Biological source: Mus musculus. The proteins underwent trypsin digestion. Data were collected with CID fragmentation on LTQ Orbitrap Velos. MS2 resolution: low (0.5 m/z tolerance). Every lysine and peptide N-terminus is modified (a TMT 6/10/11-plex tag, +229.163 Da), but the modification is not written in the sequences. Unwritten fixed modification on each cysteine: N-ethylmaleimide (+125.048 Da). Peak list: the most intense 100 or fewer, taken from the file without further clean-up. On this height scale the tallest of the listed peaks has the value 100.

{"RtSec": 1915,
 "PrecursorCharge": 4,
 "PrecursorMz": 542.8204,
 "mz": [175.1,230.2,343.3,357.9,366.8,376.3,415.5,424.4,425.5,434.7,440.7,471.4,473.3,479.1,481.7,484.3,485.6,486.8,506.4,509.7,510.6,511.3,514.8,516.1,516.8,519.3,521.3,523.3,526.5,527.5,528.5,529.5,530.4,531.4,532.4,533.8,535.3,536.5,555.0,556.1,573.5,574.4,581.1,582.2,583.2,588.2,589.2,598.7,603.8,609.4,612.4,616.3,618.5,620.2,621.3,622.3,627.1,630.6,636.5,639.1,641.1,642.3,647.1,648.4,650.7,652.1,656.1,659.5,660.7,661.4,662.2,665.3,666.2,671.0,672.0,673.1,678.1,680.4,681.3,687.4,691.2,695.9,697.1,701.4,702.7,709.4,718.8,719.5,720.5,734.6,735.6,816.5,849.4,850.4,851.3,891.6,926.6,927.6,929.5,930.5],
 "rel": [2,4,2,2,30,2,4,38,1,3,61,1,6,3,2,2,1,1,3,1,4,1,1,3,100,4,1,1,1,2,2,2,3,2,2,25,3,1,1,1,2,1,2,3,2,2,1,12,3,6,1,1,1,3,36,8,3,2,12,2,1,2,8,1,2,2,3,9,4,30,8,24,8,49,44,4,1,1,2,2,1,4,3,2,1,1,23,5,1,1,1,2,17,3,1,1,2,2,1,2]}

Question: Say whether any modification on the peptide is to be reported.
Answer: None.

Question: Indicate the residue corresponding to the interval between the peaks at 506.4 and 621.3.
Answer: Between the peaks lies a gap of 114.9, matching aspartate (D), for which the residue mass is 115.0.

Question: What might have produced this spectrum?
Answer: LYDLDKDDKISR (0.99)

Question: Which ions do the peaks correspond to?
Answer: 516.8 [y9^3], 440.7 [y7^3], 424.4 [y5^2], 621.3 [b3], 366.8 [y4^2], 661.4 [b7^2], 718.8 [b8^2], 849.4 [b5], 598.7 [b9^3], 636.5 [b10^3], 659.5 [b11-H2O^3], 622.3 [b3+i], 850.4 [b5+i], 506.4 [b2]

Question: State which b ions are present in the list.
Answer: b2, b3, b5, b7, b8, b9 and b10.

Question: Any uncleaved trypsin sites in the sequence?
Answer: 2 (after K6 and K9).

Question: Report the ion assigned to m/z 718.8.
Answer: The m/z 718.8 peak is b8^2, meaning the first 8 residues (LYDLDKDD), charge 2+.

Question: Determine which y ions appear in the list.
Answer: y4, y5, y7 and y9.